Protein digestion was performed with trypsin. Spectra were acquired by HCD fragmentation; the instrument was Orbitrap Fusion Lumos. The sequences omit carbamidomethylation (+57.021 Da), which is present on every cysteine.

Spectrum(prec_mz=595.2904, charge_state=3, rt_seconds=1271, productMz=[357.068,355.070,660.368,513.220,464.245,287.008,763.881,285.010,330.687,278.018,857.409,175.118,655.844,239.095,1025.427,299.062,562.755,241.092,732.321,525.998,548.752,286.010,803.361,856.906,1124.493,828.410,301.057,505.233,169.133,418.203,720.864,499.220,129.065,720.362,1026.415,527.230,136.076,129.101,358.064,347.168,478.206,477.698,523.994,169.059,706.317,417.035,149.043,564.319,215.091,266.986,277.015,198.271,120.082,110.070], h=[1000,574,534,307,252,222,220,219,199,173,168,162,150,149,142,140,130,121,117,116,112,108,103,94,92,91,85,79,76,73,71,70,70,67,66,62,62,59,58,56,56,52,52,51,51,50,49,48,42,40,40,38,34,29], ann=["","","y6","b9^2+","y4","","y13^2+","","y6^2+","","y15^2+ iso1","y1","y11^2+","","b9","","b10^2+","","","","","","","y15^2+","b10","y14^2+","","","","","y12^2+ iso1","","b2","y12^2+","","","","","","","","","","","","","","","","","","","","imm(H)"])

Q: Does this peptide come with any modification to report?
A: No modification to report.

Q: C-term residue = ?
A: Arginine (R)

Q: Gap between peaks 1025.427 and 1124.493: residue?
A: The two peaks differ by 99.066; this matches valine (V), residue mass 99.068.

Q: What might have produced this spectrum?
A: AGESEHREEVPVTTSR
P(correct): 99%

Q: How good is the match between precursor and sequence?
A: Error in ppm: -0.2 (calculated m/z 595.2905).